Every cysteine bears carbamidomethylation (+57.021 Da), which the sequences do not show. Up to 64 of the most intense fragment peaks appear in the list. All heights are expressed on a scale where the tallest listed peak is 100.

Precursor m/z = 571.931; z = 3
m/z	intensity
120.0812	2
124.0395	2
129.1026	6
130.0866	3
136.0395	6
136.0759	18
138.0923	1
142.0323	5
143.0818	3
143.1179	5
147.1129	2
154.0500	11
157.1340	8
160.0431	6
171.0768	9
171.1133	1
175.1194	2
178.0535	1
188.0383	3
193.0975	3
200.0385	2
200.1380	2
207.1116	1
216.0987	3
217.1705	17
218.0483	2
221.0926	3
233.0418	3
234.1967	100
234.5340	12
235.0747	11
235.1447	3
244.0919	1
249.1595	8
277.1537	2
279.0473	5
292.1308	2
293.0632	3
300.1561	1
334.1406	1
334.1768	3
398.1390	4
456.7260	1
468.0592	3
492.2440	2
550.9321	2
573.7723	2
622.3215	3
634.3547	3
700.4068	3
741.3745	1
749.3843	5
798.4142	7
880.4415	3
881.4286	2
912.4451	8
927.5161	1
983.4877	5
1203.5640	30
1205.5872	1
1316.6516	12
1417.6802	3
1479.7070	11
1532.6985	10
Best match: SM(+15.99)YIGYAYDRETTK
Conf.: secure
Mods: oxidation on M2; Molecular formula: C75H112N18O26S; Matched intensity: 34%; Backbone bonds with an ion: 9 of 13; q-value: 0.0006; Protein: Type IX secretion system membrane protein PorP/SprF (Fjoh_3951, A5FCV6); Protein's organism: Flavobacterium johnsoniae; Observed mass: 1712.771 Da; Order not fixed by the main ion series: S1-M2, R10-T13
Peak labels:
120.0812	2	?
124.0395	2	?
129.1026	6	y1-H2O
130.0866	3	y1-NH3
136.0395	6	?
136.0759	18	Imm-Y
138.0923	1	?
142.0323	5	?
143.0818	3	?
143.1179	5	?
147.1129	2	y1
154.0500	11	?
157.1340	8	?
160.0431	6	?
171.0768	9	b2-CH4SO
171.1133	1	?
175.1194	2	?
178.0535	1	?
188.0383	3	?
193.0975	3	?
200.0385	2	?
200.1380	2	?
207.1116	1	?
216.0987	3	?
217.1705	17	?
218.0483	2	?
221.0926	3	?
233.0418	3	?
234.1967	100	?
234.5340	12	?
235.0747	11	b2
235.1447	3	?
244.0919	1	?
249.1595	8	?
277.1537	2	?
279.0473	5	?
292.1308	2	internal GYA
293.0632	3	?
300.1561	1	?
334.1406	1	b3-CH4SO
334.1768	3	internal YIG
398.1390	4	b3
456.7260	1	y7(2+)
468.0592	3	?
492.2440	2	y8(2+)
550.9321	2	?
573.7723	2	y9(2+)
622.3215	3	?
634.3547	3	y5
700.4068	3	?
741.3745	1	?
749.3843	5	y6
798.4142	7	?
880.4415	3	?
881.4286	2	?
912.4451	8	y7
927.5161	1	?
983.4877	5	y8
1203.5640	30	y10
1205.5872	1	?
1316.6516	12	y11
1417.6802	3	?
1479.7070	11	y12
1532.6985	10	?

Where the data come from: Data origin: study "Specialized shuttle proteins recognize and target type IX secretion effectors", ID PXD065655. The sample is from Flavobacterium johnsoniae. Peptides were produced with trypsin as the protease. Instrument of acquisition: Q Exactive Plus. Fragment m/z values are singly charged equivalents where a charge could be assigned, and as recorded otherwise.